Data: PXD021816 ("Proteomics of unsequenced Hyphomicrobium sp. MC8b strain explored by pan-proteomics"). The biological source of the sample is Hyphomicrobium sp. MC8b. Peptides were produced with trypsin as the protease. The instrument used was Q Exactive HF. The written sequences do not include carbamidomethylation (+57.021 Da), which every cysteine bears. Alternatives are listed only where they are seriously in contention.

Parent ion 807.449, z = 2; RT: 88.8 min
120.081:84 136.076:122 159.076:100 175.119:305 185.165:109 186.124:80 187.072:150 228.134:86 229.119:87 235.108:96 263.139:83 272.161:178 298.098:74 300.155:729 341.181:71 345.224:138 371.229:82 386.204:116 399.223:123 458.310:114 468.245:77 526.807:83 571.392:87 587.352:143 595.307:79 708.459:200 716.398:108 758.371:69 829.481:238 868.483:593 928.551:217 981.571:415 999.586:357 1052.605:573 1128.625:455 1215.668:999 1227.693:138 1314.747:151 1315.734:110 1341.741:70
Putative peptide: ADLVYAICHLLGLR
Confidence in the match: secure
Mods: only the fixed ones
Chemical formula: C73H120N20O19S
Share of listed intensity explained: 68%
Backbone bonds with an ion: 11 of 13
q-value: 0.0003
Residues whose order the peaks leave open: A1-D2, G12-L13
Marked peaks: 175.119 (y1); 345.224 (y3); 458.310 (y4); 571.392 (y5); 708.459 (y6); 868.483 (y7); 981.571 (y8); 1052.605 (y9); 526.807 (y9++); 1215.668 (y10); 1314.747 (y11); 187.072 (b2); 300.155 (b3); 399.223 (b4); 159.076 (a2); 272.161 (a3); 371.229 (a4); 229.119 (int DL); 235.108 (int YA); 263.139 (int VY); 298.098 (int CH); 136.076 (immonium Y)